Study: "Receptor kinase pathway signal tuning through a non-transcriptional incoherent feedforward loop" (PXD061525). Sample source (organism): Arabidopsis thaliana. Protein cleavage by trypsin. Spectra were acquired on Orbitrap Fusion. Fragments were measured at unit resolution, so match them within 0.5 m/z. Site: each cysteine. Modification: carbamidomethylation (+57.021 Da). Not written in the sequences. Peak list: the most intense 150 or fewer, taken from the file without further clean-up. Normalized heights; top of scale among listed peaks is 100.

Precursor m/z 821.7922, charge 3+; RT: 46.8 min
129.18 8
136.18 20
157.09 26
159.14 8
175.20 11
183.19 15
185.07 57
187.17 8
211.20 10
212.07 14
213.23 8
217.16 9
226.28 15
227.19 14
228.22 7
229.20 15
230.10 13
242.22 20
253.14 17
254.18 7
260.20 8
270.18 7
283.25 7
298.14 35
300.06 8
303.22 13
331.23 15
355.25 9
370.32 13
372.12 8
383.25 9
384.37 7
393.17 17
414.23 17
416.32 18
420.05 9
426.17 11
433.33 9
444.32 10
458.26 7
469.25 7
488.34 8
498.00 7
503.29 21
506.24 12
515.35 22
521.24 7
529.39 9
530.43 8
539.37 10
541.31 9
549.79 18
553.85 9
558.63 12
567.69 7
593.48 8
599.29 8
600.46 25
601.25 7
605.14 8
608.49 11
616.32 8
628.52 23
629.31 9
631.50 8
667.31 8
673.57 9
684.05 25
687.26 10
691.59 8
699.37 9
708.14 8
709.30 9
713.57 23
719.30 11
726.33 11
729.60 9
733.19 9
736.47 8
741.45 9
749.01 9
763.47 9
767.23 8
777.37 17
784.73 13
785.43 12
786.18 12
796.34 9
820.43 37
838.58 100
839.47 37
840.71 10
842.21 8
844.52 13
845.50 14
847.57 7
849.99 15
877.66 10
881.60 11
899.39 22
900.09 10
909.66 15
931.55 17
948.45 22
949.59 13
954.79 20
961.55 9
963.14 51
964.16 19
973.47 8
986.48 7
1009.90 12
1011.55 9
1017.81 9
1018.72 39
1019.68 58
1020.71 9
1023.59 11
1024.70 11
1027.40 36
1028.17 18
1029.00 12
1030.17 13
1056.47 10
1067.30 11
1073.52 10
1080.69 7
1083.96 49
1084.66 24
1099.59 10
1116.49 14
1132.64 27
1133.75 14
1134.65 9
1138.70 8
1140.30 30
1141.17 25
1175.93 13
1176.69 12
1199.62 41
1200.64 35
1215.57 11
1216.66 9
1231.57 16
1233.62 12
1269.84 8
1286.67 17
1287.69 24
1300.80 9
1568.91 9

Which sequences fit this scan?
IALLQQVEGPKSPEEMLAILQR
Chance of being right: 99%

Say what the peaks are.
157.09 a2 or y1-H2O, 175.20 y1, 185.07 b2, 270.18 a3, 298.14 b3, 303.22 y2, 383.25 a4, 416.32 y3, 521.24 b5-H2O, 529.39 y4, 539.37 b5, 600.46 y5 or y10++, 667.31 b6, 708.14 y12++, 713.57 y6, 844.52 y7, 963.14 y17++, 973.47 y8, 1027.40 y18++, 1083.96 y19++, 1140.30 y20++, 1199.62 y10, 1200.64 y10 M+1, 1286.67 y11, 1568.91 y14

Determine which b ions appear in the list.
b2, b3, b5 and b6.

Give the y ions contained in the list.
y1, y2, y3, y4, y6, y7, y8, y10, y11, y12, y14, y17, y18, y19 and y20.